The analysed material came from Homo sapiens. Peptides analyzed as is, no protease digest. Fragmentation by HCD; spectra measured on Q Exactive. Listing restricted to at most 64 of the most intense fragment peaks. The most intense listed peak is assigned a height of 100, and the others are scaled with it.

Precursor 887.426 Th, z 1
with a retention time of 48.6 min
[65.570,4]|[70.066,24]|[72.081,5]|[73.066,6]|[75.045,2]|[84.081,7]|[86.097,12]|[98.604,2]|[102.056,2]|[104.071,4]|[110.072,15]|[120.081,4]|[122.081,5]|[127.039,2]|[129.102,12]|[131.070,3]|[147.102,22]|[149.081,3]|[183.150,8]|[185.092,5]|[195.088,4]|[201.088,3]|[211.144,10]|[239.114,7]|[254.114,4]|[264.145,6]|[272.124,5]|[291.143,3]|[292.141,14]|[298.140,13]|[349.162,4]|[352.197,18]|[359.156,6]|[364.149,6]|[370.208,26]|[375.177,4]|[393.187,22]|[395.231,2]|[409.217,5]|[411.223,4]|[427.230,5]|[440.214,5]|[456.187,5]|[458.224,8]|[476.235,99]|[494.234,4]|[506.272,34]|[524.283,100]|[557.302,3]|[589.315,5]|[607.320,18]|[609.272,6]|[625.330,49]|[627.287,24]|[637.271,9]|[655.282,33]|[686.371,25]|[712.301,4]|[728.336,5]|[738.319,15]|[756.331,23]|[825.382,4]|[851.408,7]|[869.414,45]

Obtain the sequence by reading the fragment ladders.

The precursor, m/z 887.426 with charge state 1+, has neutral mass 886.419 Da.

y series, C-terminal end first, starting from the mass of water plus a proton (19.018):
y? 370.208: +351.190 = a gap, left open
y? 427.230: +57.022 = G
y? 524.283: +97.053 = P
y? 625.330: +101.047 = T
Last y ion to whole peptide (MH+): 262.10 = possibly D + F, or M + M

From a start of one proton (1.007), the b ions read from the N-terminal end:
b? 364.149: +363.142 = a gap, left open
b? 655.282: +291.133 = possibly Q + Y
b? 756.331: +101.049 = T
Interval from the last b ion to the full peptide (MH+ less H2O): 113.08 = L/I

Across the two ladders, b 655.282 to the complement of y 370.208: 137.06 = H

Result: (262.10 Da)TPGHTL, incomplete where a mass is shown. L = Leu or Ile.

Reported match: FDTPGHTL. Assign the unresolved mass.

262.10 Da is FD, whose residues add up to 262.095.
Whole peptide: calculated 886.418 Da, measured 886.419.

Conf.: 99%
Annotation: 524.283 is y5; 625.330 is y6; 869.414 is precursor-H2O; 506.272 is y5-H2O; 655.282 is b6; 370.208 is y3; 627.287 is a6; 70.066 is Imm-P; 756.331 is b7; 393.187 is internal TPGH; 607.320 is y6-H2O; 352.197 is y3-H2O; 738.319 is b7-H2O; 110.072 is Imm-H; 292.141 is internal PGH; 86.097 is Imm-L/I; 637.271 is b6-H2O; 239.114 is internal HT; 364.149 is b3; 427.230 is y4; 728.336 is a7; 409.217 is y4-H2O; 120.081 is Imm-F; 195.088 is internal GH